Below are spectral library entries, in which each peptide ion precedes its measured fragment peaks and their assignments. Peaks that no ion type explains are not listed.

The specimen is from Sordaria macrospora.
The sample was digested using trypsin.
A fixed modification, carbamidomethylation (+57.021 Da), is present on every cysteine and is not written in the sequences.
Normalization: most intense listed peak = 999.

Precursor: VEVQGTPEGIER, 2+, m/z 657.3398
101.070 35 imm Q
102.055 23 imm E
175.119 98 y1
201.124 303 a2
211.107 69 b2-18
227.103 11 internal PE
228.135 157 internal VQ
229.118 709 b2
285.155 21 internal VQG
287.135 33 y2-17
304.161 55 y2
328.187 94 b3
339.164 41 internal EVQ-18
350.684 41 y6(2+)
357.175 18 internal EVQ
386.203 18 internal VQGT
420.711 11 y8-18(2+)
456.245 21 b4
474.267 147 y4
484.744 89 y9-18(2+)
534.276 16 y10-18(2+)
603.306 15 y5
683.337 12 y6-17
700.363 756 y6
801.413 129 y7
840.427 95 y8-18
858.434 999 y8
968.487 107 y9-18
969.461 163 y9-17
986.488 422 y9
1067.554 17 y10-18
1085.559 242 y10
Confidence in the match: 0.99